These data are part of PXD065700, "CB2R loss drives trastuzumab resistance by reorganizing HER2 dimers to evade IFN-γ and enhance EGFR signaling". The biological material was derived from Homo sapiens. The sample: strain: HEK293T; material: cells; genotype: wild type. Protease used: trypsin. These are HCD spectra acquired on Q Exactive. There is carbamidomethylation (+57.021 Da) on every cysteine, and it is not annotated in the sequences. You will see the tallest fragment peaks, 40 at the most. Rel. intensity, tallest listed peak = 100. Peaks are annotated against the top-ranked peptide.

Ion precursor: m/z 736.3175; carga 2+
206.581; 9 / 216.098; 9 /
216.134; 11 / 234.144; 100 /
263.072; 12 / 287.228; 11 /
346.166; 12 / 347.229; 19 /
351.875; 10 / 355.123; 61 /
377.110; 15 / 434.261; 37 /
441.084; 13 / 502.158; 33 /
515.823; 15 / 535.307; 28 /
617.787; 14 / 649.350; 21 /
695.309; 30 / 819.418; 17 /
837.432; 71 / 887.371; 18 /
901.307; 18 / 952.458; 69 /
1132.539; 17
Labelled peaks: 234.14 is y2+ +SK, 347.23 is y3+ +I, 434.26 is y4+ +S, 535.31 is y5+ +T, 649.35 is y6+ +N, 837.43 is y8+ +TS, 952.46 is y9+ +D, 216.13 is y2-H2O+, 819.42 is y8-H2O+, 355.12 is b3-H2O+, 502.16 is b4-H2O+, 216.10 is internal-NT, 263.07 is internal-M(+15.99)D, 377.11 is internal-NM(+15.99)D
Possible sequences:
1. EENM(+15.99)DTSNTSISK - 0.99
Modifications: oxidation on M4
Molecular formula: C56H94N16O28S
Theoretical neutral mass: 1470.6144 Da
Share of listed intensity explained: 75%
Bond coverage: 7 of 12
Source protein: La-related protein 7 (LARP7, Q4G0J3)